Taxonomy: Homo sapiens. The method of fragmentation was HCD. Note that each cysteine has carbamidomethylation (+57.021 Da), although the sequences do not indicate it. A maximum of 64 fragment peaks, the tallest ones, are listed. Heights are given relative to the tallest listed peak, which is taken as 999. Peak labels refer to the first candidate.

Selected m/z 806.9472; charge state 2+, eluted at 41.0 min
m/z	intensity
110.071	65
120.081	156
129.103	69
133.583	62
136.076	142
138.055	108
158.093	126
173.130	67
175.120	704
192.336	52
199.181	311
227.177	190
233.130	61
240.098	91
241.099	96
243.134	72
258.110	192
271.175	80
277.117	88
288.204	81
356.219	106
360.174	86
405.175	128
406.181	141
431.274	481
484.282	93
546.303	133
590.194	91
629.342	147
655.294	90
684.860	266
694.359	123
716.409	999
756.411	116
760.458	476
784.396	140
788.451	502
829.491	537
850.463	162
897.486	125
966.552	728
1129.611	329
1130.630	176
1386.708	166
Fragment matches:
175.120,y1
431.274,y3
546.303,y4
716.409,y6
829.491,y7
966.552,y8
1129.611,y9
629.342,y10++
1386.708,y11
227.177,b2
356.219,b3
484.282,b4
784.396,b6
897.486,b7
158.093,y1-NH3
684.860,y11-H2O++
199.181,a2
756.411,a6
240.098,internal EQ-H2O
243.134,internal LE
258.110,internal EQ
110.071,Imm-H
136.076,Imm-Y
Plausible peptides: {"LLEQYHLGLDQKR": 0.99}
Chemical formula: C72H117N21O21
Monoisotopic mass: 1611.8733 Da
Matched intensity: 68%
Bonds covered: 9 of 12
Measured neutral mass: 1611.880 Da